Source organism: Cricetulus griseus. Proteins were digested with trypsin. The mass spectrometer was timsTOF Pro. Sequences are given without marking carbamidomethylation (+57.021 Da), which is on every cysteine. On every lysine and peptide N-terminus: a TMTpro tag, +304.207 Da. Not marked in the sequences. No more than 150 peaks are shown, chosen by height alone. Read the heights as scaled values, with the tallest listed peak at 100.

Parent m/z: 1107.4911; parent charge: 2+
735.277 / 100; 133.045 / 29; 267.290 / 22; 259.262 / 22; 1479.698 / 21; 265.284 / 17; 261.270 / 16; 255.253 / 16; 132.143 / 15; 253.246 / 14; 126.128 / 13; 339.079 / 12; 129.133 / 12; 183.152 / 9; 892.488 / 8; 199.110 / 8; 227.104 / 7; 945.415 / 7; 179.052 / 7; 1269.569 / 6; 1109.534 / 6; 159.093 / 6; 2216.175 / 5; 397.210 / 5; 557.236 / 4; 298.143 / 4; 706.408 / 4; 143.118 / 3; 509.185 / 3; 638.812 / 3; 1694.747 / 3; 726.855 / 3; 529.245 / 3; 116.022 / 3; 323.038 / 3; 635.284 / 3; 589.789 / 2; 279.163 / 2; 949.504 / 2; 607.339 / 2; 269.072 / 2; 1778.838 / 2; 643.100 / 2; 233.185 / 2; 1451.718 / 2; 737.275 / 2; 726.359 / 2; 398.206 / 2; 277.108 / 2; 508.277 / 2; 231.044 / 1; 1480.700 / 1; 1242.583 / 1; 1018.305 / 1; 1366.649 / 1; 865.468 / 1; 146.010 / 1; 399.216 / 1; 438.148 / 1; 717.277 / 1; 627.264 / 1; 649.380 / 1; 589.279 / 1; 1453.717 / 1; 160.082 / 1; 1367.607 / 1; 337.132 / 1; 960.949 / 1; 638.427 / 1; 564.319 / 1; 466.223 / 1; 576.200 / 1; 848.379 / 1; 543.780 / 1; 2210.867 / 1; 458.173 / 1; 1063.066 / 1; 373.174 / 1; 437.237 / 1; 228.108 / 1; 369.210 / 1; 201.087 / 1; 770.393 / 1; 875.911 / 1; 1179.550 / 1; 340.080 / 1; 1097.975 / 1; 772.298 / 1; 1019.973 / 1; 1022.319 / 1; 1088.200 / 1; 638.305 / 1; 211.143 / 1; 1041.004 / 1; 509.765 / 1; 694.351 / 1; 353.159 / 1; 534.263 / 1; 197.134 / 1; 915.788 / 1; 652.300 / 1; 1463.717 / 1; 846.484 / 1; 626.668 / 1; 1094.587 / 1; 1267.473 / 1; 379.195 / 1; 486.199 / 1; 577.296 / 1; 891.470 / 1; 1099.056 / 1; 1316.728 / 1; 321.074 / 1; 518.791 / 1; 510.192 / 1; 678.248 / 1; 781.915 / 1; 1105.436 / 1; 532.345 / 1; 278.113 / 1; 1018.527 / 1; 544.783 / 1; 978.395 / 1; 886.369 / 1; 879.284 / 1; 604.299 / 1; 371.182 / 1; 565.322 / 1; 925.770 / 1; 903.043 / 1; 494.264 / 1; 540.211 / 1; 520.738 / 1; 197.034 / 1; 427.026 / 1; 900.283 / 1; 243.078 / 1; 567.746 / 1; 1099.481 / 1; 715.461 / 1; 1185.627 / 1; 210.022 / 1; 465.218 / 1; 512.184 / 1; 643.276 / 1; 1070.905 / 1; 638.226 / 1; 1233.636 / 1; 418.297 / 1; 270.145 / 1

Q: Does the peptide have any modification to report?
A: No modifications to list.

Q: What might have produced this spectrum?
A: LSSGGWGCCPIPEAVCC
Chance of being right: 0.99
Also possible: n/a

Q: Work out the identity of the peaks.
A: y6 (735.28), b11 (1479.70), reporter ion (132.14), reporter ion (126.13), y2 (339.08), reporter ion (129.13), b6 (892.49), internal-PE (227.10), y8 (945.42), y1 (179.05), b9 (1269.57), b8 (1109.53), immonium W (159.09), internal-PEAV (397.21), internal-PEAVC (557.24), b5 (706.41), y4 (509.19), b7 (949.50), a11 (1451.72), internal-PIPEA (508.28), b11 13C (1480.70), y3 (438.15), y6-18 (717.28), b4 (649.38), internal-PIPE (437.24), internal-PE 13C (228.11), internal-EA (201.09), y2 13C (340.08), internal-PI (211.14), y4 13C (510.19), y9 (1105.44), y5 (638.23), b1 (418.30)

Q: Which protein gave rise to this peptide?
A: Progranulin (Grn, A0A8C2QF35), residues 395 to 411.

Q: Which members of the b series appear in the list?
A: b1, b4, b5, b6, b7, b8, b9 and b11.